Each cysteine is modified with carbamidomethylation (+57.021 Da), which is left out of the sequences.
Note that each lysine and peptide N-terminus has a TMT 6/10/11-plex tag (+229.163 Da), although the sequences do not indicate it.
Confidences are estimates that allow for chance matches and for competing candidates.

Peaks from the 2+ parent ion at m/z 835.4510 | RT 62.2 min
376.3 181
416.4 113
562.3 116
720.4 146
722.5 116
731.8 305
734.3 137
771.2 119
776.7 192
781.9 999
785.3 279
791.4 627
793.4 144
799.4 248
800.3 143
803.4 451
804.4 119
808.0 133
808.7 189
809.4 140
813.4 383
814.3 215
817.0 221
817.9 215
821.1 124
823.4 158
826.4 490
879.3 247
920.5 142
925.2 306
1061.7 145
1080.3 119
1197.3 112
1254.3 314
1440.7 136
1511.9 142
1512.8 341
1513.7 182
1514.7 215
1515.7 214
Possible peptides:
- WGGGYEGGSLTK [99%]
Molecular formula: C70[13C]8H118N16[15N]2O22
Calculated mass: 1668.8877 Da
Cleavages seen: 7 of 11
Protein match: Diacylglycerol kinase gamma (DGKG, P49619)
Location: 531-542
Taxon: Homo sapiens
Precursor neutral mass: 1668.887 Da
Annotation: 376.3 -> y1, 734.3 -> y5, 791.4 -> y6, 920.5 -> y7, 1197.3 -> y10, 1254.3 -> y11, 416.4 -> b1, 879.3 -> b6, 1080.3 -> b9, 722.5 -> a5, 826.4 -> prec-H2O++

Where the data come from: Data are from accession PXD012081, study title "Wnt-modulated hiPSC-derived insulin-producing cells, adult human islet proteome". Sampled organism(s): Homo sapiens. Recorded for this sample: run type: fraction series; material: hiPSC-derived pancreatic endocrine cells and adult pancreatic islets (mixed in TMT pool); extract: basic pH reversed-phase peptide fraction. Proteolytic enzyme: trypsin. MS instrument: Orbitrap Fusion | fragmentation: CID. Low-resolution MS/MS; allow 0.5 m/z on fragment masses.